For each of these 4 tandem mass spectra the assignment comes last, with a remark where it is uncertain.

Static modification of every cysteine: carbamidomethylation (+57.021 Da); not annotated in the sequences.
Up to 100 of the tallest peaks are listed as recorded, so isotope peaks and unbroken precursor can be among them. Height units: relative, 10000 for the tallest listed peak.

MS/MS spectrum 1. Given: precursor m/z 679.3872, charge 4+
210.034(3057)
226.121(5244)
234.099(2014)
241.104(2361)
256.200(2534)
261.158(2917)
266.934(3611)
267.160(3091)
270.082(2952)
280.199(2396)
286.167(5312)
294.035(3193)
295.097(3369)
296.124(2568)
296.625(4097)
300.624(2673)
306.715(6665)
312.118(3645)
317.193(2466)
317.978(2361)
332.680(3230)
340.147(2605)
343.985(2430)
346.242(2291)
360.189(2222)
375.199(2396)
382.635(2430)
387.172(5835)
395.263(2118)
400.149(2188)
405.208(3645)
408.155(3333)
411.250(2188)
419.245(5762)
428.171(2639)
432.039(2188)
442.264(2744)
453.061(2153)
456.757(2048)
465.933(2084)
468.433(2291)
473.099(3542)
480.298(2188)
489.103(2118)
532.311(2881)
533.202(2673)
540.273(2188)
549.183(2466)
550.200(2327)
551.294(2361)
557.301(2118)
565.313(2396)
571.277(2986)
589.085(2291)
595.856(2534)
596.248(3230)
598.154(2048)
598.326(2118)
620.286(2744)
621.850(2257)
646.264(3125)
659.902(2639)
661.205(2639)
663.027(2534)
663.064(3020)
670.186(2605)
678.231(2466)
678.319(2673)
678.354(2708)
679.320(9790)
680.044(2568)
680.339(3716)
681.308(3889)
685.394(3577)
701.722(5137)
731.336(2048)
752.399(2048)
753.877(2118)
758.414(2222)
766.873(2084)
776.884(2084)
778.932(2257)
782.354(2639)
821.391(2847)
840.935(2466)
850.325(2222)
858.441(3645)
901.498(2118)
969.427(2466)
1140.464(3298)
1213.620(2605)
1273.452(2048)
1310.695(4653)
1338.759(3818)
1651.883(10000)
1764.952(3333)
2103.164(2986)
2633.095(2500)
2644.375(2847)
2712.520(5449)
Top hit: LIASVQPQLLPMLVEPKPWVNWR
Chance of being right: 0.60
Other possibilities: none of these, probability 0.40
Fragment matches:
* 280.199 = b3-H2O
* 551.294 = y13+++
* 701.722 = y17+++
* 1310.695 = y10
* 1651.883 = y13
* 1764.952 = y14
* 2103.164 = y17

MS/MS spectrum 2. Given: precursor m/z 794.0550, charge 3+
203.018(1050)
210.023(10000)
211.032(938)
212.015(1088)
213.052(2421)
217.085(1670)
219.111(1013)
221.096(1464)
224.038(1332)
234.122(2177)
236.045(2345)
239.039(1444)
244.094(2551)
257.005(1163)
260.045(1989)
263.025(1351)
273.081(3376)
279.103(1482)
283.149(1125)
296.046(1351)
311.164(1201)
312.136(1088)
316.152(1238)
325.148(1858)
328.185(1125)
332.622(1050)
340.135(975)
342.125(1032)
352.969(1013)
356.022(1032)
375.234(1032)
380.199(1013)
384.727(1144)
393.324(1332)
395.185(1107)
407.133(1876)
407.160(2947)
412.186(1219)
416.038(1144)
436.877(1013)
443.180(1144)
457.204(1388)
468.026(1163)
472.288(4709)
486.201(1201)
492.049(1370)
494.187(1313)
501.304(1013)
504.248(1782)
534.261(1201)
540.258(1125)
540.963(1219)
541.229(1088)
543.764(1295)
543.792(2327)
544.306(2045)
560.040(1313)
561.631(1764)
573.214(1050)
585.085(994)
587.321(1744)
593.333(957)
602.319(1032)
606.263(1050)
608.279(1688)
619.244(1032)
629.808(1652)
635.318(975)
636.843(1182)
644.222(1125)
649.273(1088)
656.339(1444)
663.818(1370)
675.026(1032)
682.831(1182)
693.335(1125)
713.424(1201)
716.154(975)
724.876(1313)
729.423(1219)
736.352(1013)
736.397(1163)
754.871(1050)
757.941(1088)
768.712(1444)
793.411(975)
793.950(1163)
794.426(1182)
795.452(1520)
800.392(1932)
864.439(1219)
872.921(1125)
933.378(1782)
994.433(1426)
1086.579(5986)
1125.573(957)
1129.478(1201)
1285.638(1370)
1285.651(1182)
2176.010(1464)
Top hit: SDPTRVSINDISMTEFDPISR
Chance of being right: 0.90
Fragment matches:
* 375.234 = y3
* 472.288 = y4
* 534.261 = b10-H2O++
* 587.321 = y5
* 656.339 = b6
* 1285.638 = b12

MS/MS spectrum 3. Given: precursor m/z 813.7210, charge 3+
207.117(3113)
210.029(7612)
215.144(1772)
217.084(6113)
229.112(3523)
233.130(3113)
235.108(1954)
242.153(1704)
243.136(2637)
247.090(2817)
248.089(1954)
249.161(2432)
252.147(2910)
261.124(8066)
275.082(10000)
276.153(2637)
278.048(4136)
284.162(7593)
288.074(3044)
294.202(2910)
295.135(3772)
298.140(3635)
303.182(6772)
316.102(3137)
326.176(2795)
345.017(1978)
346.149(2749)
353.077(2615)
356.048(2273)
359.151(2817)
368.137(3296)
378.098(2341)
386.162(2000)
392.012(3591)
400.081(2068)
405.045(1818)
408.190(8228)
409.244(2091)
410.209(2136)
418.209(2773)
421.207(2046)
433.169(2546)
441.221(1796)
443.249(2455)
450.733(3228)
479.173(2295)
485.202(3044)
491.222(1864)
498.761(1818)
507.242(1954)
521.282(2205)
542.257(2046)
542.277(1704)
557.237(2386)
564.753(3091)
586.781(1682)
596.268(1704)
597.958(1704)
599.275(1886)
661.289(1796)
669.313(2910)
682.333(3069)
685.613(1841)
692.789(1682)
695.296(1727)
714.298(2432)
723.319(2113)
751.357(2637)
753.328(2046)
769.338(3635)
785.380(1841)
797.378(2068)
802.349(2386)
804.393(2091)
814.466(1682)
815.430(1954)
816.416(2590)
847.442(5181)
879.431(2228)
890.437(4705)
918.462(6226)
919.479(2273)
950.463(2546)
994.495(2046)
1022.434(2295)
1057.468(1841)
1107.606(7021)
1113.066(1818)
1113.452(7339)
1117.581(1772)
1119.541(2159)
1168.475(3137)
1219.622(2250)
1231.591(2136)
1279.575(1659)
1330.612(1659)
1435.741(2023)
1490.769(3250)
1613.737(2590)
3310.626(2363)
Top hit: NCPQVDTIEYTSLATIDAYHK
Chance of being right: 0.90
Fragment matches:
* 247.090 = a2
* 275.082 = b2
* 450.733 = y8-H2O++
* 599.275 = b5
* 714.298 = b6
* 804.393 = y14-NH3++
* 847.442 = y7
* 918.462 = y8
* 1057.468 = b9
* 1219.622 = y11

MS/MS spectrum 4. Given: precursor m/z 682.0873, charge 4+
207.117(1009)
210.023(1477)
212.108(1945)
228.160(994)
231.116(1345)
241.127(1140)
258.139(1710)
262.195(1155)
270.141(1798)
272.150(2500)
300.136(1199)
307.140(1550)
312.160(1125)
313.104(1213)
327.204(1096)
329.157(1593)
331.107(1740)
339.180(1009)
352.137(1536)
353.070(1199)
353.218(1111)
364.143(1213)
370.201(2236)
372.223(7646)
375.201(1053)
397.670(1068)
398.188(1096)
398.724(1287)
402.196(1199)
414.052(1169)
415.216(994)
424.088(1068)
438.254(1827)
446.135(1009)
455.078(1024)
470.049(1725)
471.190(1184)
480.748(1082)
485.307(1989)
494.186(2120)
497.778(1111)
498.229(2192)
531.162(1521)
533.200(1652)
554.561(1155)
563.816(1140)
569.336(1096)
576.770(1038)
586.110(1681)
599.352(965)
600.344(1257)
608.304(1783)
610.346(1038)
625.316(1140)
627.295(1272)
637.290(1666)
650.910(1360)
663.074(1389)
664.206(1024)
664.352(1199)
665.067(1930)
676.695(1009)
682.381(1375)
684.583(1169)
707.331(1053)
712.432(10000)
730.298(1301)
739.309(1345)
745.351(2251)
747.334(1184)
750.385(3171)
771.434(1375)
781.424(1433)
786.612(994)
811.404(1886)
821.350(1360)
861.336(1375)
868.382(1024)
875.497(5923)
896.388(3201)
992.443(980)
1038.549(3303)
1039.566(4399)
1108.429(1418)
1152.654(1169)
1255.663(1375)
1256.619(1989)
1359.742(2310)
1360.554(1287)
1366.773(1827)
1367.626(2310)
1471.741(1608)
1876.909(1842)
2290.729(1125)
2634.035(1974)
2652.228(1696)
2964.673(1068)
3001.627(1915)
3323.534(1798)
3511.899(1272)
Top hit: VDISTDMLGSHVDVPFYVSATALCK
Chance of being right: 0.60
Other possibilities: none of these, probability 0.40
Fragment matches:
* 307.140 = y2
* 415.216 = b4
* 750.385 = y7
* 1256.619 = y11
* 1876.909 = b17

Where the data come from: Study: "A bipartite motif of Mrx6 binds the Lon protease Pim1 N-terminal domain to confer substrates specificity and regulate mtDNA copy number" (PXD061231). The sample was taken from Saccharomyces cerevisiae. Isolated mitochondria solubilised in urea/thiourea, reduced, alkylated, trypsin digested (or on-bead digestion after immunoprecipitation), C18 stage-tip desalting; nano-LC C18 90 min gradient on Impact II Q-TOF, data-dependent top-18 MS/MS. The peptides result from digestion with trypsin. Instrument | impact II. Note that fragments of known charge are reported as if singly charged.